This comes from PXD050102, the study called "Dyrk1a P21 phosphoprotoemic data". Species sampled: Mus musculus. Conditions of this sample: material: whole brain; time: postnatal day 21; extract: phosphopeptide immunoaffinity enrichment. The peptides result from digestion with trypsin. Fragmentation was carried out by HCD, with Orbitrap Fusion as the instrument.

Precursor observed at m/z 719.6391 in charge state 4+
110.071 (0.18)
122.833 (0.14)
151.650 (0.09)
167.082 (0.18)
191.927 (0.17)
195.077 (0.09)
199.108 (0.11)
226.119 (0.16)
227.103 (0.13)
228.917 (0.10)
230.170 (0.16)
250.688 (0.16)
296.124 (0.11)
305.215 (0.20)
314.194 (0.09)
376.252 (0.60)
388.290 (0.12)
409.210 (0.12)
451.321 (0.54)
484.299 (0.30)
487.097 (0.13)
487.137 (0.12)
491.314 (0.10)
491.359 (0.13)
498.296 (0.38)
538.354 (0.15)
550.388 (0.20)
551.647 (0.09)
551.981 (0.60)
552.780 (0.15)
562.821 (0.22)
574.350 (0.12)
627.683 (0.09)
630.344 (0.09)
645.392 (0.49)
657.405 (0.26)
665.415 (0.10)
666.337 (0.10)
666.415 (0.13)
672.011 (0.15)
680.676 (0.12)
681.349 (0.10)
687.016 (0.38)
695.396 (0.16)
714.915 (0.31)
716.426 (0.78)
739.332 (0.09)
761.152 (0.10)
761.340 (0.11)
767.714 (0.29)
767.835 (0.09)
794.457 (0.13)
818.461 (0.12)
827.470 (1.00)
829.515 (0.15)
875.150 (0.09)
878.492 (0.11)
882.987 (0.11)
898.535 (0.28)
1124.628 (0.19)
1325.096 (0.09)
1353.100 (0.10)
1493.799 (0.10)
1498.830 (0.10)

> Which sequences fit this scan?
{"(+304.21)-APTAALS(+79.97)PEPQDSK(+304.21)EDVK(+304.21)": "99%"}

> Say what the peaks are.
451.321: y1 | 550.388: y2 | 665.415: y3 | 794.457: y4 | 657.405: y6²⁺ | 714.915: y7²⁺ | 827.470: y9²⁺ | 551.981: y9³⁺ | 376.252: b1 | 574.350: b3 | 645.392: b4 | 716.426: b5 | 829.515: b6 | 818.461: y9-H2O²⁺ | 882.987: y10-H2O²⁺ | 898.535: b7-H3PO4 | 1124.628: b9-H3PO4 | 199.108: int PT | 226.119: int PQ | 227.103: int PE | 305.215: intact tag